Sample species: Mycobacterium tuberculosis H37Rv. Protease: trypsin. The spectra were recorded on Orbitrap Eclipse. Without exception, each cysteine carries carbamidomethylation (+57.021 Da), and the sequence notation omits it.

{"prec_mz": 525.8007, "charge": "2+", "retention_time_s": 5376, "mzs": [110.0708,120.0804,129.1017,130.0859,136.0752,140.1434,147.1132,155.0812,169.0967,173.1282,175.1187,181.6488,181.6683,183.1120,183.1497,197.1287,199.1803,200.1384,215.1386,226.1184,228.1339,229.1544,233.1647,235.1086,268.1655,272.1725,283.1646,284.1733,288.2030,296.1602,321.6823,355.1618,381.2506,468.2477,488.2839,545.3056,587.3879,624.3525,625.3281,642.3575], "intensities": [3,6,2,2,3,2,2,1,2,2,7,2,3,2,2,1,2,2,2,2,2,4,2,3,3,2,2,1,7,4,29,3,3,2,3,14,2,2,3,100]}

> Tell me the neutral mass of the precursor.
1049.587 Da = 2 × (m/z − 1.00728).

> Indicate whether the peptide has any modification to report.
Yes - cyclisation to pyroglutamate on the N-terminus.

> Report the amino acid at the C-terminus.
R, that is, arginine.

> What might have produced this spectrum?
(pyro)-QALLPGAELR
Confidence in the match: 0.99

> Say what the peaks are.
[(642.3575, "y6"), (321.6823, "y6²⁺"), (545.3056, "y5"), (175.1187, "y1"), (288.2030, "y2"), (296.1602, "b3"), (268.1655, "a3"), (355.1618, "internal PGAE"), (625.3281, "y6-NH3"), (381.2506, "internal LLPG"), (488.2839, "y4"), (226.1184, "internal PGA"), (624.3525, "y6-H2O"), (468.2477, "internal PGAEL"), (155.0812, "a2")]